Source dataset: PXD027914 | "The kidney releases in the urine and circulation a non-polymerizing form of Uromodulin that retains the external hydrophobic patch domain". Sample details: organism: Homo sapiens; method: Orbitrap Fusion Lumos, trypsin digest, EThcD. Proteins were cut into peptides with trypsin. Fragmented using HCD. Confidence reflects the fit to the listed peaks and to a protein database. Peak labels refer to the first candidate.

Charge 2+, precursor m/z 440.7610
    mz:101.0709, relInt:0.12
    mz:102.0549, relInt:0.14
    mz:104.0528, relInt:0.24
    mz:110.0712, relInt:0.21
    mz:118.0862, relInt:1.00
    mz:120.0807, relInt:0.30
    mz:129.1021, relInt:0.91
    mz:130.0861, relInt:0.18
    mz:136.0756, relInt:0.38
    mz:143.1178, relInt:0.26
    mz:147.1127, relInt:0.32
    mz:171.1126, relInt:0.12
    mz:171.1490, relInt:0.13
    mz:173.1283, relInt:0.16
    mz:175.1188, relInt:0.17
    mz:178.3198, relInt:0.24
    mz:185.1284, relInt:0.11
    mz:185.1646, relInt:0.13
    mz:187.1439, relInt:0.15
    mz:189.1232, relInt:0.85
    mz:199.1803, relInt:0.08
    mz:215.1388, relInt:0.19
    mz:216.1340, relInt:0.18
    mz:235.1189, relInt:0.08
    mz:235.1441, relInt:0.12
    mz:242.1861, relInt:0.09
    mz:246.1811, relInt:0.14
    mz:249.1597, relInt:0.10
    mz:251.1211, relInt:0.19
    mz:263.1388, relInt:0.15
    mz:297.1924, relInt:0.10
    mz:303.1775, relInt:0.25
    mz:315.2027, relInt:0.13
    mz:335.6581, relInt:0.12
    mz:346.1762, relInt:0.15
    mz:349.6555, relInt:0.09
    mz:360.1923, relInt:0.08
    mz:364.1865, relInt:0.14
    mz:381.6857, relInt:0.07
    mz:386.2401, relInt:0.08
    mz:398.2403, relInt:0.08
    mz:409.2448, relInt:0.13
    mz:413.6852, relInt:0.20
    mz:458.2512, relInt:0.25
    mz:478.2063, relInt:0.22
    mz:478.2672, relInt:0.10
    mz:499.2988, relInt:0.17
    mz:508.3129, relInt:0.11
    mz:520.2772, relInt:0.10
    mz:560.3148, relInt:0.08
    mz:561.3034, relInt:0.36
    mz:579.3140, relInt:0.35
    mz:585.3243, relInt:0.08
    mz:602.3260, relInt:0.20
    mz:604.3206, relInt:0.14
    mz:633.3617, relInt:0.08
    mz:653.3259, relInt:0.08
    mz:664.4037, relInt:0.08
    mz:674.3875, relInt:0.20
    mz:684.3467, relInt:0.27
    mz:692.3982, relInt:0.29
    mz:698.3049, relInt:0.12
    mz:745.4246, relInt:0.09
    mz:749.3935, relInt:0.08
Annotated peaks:
ion	m/z
y1 +V	118.0862
y2 +A	189.1232
b2 +SK	216.1340
b3 +V	315.2027
b4 +Y	478.2672
b5 +T	579.3140
b6 +I	692.3982
y2-H2O	171.1126
b3-H2O	297.1924
b5-H2O	561.3034
b6-H2O	674.3875
b7-H2O	745.4246
a6	664.4037
internal-VYT-H2O	346.1762
internal-VYT	364.1865
Imm-Y	136.0756
Ranked matches:
  SKVYTIAV - 0.99
Modified residues: none; Molecular formula: C41H69N9O12; Theoretical neutral mass: 879.5066 Da; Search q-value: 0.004; Neutral mass: 879.507 Da; Termini: one end was not made by the enzyme